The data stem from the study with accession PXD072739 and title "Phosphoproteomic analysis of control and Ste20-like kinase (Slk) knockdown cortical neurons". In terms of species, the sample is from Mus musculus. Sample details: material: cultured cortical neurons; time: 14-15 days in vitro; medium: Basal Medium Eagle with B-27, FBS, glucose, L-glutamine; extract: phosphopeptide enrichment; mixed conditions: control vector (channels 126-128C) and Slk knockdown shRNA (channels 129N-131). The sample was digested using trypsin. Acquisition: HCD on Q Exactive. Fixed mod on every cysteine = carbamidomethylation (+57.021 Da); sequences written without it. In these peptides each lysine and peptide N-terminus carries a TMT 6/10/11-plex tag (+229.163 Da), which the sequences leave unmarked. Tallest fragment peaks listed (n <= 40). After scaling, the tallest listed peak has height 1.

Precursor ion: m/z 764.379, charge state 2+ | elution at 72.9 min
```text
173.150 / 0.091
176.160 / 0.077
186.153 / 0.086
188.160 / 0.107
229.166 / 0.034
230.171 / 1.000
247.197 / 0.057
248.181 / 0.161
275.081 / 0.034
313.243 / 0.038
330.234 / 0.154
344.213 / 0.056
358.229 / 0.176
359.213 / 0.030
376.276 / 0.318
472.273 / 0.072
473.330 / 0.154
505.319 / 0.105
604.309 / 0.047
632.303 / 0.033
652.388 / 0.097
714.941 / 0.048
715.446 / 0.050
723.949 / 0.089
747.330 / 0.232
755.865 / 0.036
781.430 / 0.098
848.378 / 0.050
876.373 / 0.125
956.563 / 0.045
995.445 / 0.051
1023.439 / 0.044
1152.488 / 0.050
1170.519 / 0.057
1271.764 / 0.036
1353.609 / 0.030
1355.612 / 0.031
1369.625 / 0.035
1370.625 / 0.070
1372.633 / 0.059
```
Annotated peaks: 376.276 (y1 +K), 505.319 (y2 +E), 652.388 (y3 +F), 781.430 (y4 +Q[Deamidated]), 358.229 (b1 +Q), 472.273 (b2 +N), 632.303 (b3 +C), 747.330 (b4 +D), 876.373 (b5 +Q[Deamidated]), 1023.439 (b6 +F), 1152.488 (b7 +E), 330.234 (a1), 604.309 (a3), 848.378 (a5), 995.445 (a6), 755.865 (parent-NH3(2+)), 230.171 (whole tag)
Leading candidate: QNCDQ[Deamidated]FEK
Assignment confidence: 0.99
Other candidates: none found
Theoretical neutral mass: 1526.7441 Da; Share of listed intensity explained: 65%; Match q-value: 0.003; Species: Bos taurus; Measured neutral mass: 1526.743 Da